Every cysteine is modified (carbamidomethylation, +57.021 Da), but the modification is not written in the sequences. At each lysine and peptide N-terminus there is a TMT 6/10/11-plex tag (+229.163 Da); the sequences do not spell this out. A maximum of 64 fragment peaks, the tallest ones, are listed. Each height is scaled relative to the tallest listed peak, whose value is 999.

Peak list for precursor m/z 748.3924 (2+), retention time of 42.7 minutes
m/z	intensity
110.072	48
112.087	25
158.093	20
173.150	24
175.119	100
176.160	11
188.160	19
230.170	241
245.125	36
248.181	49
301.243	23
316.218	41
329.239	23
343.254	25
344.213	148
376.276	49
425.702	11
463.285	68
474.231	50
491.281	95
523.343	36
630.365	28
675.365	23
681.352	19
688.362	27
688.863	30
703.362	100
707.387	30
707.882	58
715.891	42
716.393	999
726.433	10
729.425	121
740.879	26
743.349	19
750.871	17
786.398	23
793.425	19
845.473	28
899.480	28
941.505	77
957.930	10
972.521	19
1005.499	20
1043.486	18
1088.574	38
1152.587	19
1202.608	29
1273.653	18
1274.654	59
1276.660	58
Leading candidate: NFPDM[Oxidation]ILSASR
Assignment confidence: 90%
Calculated mass: 1494.7704 Da; Precursor mass error: -0.1 ppm; Intensity explained: 70%; Bonds covered: 4 of 10; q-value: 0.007; Source protein: Small ribosomal subunit protein RACK1 (A0A0N9EIN2); Residues the ladder does not order: P3-D4, M5-S10
Annotated peaks: y1 175.119 | y7 793.425 | y9 1005.499 | b1 344.213 | b2 491.281 | b4 703.362 | y1-NH3 158.093 | y2-NH3 245.125 | y7-CH4SO 729.425 | y9-CH4SO 941.505 | y10-CH4SO 1088.574 | b5-CH4SO 786.398 | b6-CH4SO 899.480 | a1 316.218 | a2 463.285 | a4 675.365 | p-CH4SO^2 716.393 | immonium R-NH3 112.087 | whole tag 230.170

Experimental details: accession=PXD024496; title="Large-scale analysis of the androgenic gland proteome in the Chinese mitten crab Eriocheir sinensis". Taxonomy: Eriocheir sinensis. For digestion, trypsin was used. MS/MS on Q Exactive HF, fragmentation by HCD.